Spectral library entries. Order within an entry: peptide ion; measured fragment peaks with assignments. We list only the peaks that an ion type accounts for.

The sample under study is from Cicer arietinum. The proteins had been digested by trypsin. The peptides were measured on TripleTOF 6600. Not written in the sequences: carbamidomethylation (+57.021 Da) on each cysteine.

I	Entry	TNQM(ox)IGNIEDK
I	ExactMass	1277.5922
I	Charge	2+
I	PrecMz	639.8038
Ion m/z & Relative intensity & annotation \\
147.112 & 43 & y1 \\
216.101 & 29 & b2 \\
262.142 & 43 & y2 \\
491.189 & 29 & b4 \\
675.332 & 100 & y6 \\
Conf.: 99%